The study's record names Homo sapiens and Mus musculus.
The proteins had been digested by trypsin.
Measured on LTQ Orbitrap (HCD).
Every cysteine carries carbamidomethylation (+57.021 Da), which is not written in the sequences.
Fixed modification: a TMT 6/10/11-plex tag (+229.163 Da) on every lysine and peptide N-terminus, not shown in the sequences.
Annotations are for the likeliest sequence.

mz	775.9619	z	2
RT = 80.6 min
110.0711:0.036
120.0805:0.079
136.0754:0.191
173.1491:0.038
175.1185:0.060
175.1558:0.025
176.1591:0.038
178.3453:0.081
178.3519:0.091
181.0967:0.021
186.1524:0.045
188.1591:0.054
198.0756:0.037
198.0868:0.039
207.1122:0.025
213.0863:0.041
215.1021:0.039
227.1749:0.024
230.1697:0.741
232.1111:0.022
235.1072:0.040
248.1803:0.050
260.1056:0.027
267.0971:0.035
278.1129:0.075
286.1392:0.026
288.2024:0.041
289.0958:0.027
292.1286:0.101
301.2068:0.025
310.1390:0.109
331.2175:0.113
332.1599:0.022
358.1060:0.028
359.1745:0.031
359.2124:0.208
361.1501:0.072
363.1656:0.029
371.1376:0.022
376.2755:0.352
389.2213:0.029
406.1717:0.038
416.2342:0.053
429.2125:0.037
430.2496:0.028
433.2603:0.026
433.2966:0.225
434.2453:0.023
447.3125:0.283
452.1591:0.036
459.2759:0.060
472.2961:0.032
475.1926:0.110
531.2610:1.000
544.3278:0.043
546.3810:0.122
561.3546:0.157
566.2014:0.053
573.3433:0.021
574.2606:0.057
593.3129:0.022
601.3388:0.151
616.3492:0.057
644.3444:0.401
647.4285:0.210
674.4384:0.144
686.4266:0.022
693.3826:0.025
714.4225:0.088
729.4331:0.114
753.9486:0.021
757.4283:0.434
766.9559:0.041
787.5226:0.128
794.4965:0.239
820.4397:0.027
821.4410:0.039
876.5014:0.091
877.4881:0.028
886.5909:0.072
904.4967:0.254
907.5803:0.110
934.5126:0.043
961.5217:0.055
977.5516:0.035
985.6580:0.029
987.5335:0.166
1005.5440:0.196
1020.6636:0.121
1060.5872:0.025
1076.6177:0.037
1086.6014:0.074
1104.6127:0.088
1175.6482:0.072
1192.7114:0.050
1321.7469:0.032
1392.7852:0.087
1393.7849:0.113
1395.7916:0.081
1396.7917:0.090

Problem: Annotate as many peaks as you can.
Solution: y1 +K = 376.2755, y2 +A = 447.3125, y3 +V = 546.3810, y4 +T = 647.4285, y5 +F = 794.4965, y6 +L = 907.5803, y7 +L = 1020.6636, y9 +GD = 1192.7114, b1 +E = 359.2124, b2 +G = 416.2342, b3 +D = 531.2610, b4 +L = 644.3444, b5 +L = 757.4283, b6 +F = 904.4967, b7 +T = 1005.5440, b8 +V = 1104.6127, b9 +A = 1175.6482, b7-H2O = 987.5335, b8-H2O = 1086.6014, a1 = 331.2175, a4 = 616.3492, a5 = 729.4331, a6 = 876.5014, a7 = 977.5516, a8 = 1076.6177, prec-H2O++ = 766.9559, internal LL = 227.1749, internal GDL = 286.1392, immonium F = 120.0805, tag ion = 230.1697

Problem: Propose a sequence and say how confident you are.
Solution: EGDLLFTVAK (very strong, 99%)

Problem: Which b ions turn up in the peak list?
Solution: b1, b2, b3, b4, b5, b6, b7, b8 and b9.